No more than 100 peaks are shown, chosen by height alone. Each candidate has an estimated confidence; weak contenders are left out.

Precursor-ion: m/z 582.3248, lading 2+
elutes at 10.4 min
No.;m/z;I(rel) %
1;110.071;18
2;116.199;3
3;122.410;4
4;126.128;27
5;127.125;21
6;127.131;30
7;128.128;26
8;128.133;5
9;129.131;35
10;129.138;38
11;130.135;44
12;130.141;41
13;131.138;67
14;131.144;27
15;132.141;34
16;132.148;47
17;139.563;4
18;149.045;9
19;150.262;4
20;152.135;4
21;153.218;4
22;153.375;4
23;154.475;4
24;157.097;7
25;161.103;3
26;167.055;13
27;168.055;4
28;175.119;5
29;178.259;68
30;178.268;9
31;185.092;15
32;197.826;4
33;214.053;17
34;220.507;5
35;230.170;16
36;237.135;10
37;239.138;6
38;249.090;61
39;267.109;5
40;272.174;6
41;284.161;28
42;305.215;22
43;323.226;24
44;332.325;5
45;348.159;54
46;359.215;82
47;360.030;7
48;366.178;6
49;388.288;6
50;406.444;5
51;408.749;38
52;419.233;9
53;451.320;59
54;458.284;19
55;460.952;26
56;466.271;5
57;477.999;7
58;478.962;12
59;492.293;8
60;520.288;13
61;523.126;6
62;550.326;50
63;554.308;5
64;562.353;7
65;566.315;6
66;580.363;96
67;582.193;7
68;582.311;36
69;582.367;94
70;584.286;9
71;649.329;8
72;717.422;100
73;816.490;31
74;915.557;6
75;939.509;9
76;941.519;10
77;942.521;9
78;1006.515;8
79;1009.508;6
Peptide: TM(ox)VVHEK(tmtpro), 0.98
Formula: C44[13C]7H87N11[15N]2O15S | Explained intensity: 65% | Backbone bonds with an ion: 5 of 6 | Protein's organism: Mus musculus | Precursor neutral mass: 1162.635 Da | Order taken from the database: T1-M2
Assignments: 717.422 y3; 580.363 y2; 131.138 reporter ion; 249.090 b2; 451.320 y1; 348.159 b3; 550.326 prec-CH4SO^2; 132.148 reporter ion; 130.135 reporter ion; 130.141 reporter ion; 408.749 y4^2; 129.138 reporter ion; 129.131 reporter ion; 132.141 reporter ion; 816.490 y4; 127.131 reporter ion; 284.161 b3-CH4SO; 131.144 reporter ion; 126.128 reporter ion; 128.128 reporter ion; 305.215 tag ion; 127.125 reporter ion; 458.284 y5^2; 110.071 immonium H; 185.092 b2-CH4SO; 520.288 b5-CH4SO; 237.135 int VH; 584.286 b5; 649.329 b6-CH4SO; 562.353 y2-H2O; 915.557 y5; 366.178 int VHE; 267.109 int HE; 128.133 reporter ion

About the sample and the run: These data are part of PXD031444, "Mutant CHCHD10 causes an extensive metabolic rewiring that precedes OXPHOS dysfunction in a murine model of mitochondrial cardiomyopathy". The sample was obtained from Mus musculus. Experimental condition: material: heart. The enzyme used for digestion was trypsin. The instrument in this experiment was Orbitrap Fusion Lumos; ions were fragmented by HCD.